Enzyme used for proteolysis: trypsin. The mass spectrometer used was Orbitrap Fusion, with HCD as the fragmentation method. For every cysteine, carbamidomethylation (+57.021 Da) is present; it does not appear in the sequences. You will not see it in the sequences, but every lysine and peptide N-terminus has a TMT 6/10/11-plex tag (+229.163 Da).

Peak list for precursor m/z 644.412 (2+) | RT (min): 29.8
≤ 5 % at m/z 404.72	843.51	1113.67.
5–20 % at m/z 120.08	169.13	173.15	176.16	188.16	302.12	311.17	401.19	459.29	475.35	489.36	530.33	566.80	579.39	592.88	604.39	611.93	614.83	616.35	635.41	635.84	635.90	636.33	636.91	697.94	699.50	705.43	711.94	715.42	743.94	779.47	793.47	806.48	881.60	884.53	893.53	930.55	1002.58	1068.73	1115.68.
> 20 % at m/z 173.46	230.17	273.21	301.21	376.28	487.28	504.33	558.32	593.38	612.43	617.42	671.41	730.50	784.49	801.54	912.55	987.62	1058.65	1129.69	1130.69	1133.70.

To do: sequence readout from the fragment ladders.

The precursor appears at m/z 644.412 with charge 2+; its neutral mass is 1286.809 Da.

For the y series, read from the C-terminus and start from water plus a proton (19.018):
y1 376.28: +357.26 = K(+229.16)
y2 504.33: +128.05 = Q
y3 617.42: +113.09 = L/I
y4 730.50: +113.08 = L/I
y5 801.54: +71.04 = A
y6 987.62: +186.08 = W
Taking the last y ion from MH+ leaves 300.20 = A with the terminal +229.16

The b ladder begins at 1.007 (a proton) and is read from the N-terminus:
b1 301.21: +300.20 = A with the terminal +229.16
b2 487.28: +186.07 = W
b3 558.32: +71.04 = A
b4 671.41: +113.09 = L/I
b5 784.49: +113.08 = L/I
b6 912.55: +128.06 = Q
From the last b ion up to MH+ less water: 357.26 = K(+229.16)

The sequence assigned to this spectrum is AWALLQK, and its computed mass is 1286.812 Da. The mass differences alone cannot distinguish L from I.

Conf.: 99%
Peak annotations: 230.17 is cleaved tag | 273.21 is a1 | 301.21 is b1 | 376.28 is y1 | 459.29 is a2 | 487.28 is b2 | 504.33 is y2 | 530.33 is a3 | 558.32 is b3 | 617.42 is y3 | 635.41 is prec-H2O^2+ | 635.90 is prec-NH3^2+ | 671.41 is b4 | 730.50 is y4 | 784.49 is b5 | 801.54 is y5 | 912.55 is b6 | 987.62 is y6